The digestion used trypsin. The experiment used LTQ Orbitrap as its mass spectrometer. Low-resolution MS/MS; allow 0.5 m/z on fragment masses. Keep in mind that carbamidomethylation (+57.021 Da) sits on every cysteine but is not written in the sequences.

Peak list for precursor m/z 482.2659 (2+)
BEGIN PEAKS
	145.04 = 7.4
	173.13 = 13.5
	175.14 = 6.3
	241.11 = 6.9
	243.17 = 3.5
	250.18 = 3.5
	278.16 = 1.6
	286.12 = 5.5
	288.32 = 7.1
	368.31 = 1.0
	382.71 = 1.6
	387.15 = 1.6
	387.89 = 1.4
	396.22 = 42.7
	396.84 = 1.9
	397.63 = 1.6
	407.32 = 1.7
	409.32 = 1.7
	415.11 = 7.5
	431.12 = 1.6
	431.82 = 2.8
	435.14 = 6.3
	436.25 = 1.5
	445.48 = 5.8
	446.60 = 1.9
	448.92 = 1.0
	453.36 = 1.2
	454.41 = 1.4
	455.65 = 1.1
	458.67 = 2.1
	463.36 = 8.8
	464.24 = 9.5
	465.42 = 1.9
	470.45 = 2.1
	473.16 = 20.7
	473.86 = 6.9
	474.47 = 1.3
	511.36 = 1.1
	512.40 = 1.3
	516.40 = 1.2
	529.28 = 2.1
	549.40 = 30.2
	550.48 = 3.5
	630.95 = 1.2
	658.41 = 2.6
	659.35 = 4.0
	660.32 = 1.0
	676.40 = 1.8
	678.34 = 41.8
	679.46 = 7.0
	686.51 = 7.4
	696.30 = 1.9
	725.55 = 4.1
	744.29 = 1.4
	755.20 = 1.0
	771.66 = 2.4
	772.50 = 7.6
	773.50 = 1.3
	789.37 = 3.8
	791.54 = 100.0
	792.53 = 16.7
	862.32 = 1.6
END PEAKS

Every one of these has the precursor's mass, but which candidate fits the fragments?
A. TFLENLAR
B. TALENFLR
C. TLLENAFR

B - TALENFLR. Count the b and y ions that match: 5 for A, 15 for B and 4 for C.

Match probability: 0.99
Fragment annotation: y1 175.14, y2 288.32, y3 435.14, y4 549.40, y5 678.34, y6 791.54, y6^2 396.22, y7^2 431.82, b2 173.13, b3 286.12, b4 415.11, b5 529.28, b7 789.37, b6-H2O 658.41, b6-NH3 659.35, b7-NH3 772.50, a2 145.04, p-H2O^2 473.16, y3 M+1 436.25, y4 M+1 550.48, y5 M+1 679.46, y6 M+1 792.53